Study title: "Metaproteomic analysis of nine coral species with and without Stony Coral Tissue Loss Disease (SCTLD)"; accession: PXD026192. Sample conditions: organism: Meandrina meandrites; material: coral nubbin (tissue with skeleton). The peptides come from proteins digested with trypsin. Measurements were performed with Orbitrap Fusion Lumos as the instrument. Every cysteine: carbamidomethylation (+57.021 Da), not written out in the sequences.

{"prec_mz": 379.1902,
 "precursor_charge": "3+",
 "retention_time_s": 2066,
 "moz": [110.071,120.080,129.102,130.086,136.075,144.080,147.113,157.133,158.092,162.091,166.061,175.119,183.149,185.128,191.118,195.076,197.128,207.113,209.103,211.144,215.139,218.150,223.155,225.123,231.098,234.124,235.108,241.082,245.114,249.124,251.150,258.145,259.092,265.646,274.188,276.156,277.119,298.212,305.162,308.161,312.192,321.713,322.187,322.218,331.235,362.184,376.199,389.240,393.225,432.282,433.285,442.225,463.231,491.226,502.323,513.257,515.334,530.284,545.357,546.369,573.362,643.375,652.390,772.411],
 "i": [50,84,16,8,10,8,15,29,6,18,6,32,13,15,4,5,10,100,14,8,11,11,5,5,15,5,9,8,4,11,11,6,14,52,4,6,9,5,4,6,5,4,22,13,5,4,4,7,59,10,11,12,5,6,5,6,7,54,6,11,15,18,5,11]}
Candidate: SFEEIHAFR, firm
Modified residues: none
Formula: C52H74N14O15
Monoisotopic mass: 1134.5458 Da
Precursor error: +2.6 ppm
Bond coverage: 6 of 8
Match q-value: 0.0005
Neutral mass: 1134.549 Da
Fragment annotation: a_2 = 207.113; imm F = 120.080; y_3 = 393.225; y_4 = 530.284; y_4++ = 265.646; imm H = 110.071; y_1 = 175.119; y_2 = 322.187; int. EE-CO = 231.098; int. HA = 209.103; int. EE = 259.092; y_7-H2O++ = 442.225; y_6 = 772.411; int. FE-CO = 249.124; int. IH = 251.150; b_2 = 235.108; int. FE = 277.119; int. EE-H2O = 241.082; y_1-NH3 = 158.092; y_4-NH3 = 513.257; int. IH-CO = 223.155; y_3-NH3 = 376.199; y_2-NH3 = 305.162